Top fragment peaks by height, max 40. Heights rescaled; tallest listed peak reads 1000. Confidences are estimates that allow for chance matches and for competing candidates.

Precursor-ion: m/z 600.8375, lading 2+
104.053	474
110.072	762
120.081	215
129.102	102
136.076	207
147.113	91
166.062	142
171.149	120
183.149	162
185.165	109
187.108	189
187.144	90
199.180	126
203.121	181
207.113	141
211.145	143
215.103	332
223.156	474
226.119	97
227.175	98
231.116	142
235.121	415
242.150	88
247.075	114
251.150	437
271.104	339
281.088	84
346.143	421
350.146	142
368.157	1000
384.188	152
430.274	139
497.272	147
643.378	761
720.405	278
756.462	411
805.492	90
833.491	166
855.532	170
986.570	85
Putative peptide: VDMVLPNTALK (confidence 99%)
Modified residues: none
Elemental formula: C53H93N13O16S
Monoisotopic mass: 1199.6584 Da
Share of listed intensity explained: 34%
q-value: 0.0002
From protein: Fatty acid synthase subunit beta (FAS1, P07149)
Location: 1613-1623
Cleavage: one end was not made by the enzyme
Peak assignments: 104.053 [M immonium], 129.102 [y(1)-H2O], 147.113 [y(1)], 187.108 [a(2)], 215.103 [b(2)], 346.143 [b(3)], 384.188 [internal PNTA], 497.272 [internal PNTAL], 643.378 [y(6)], 756.462 [y(7)], 855.532 [y(8)], 986.570 [y(9)]

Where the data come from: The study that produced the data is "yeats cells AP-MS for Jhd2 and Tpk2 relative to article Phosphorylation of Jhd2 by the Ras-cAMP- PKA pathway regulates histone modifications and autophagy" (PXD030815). Sample origin: Saccharomyces cerevisiae. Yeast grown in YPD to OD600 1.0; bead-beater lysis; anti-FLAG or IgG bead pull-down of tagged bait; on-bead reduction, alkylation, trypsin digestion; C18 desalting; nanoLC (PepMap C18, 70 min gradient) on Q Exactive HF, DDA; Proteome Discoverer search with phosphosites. Experimental condition: material: affinity-purified protein complexes from cell lysate; medium: YPD rich medium; time: grown to OD600 1.0; extract: anti-FLAG or IgG bead affinity purification, on-bead trypsin digest. The peptides come from proteins digested with trypsin. Fragmentation by HCD; spectra measured on Q Exactive HF.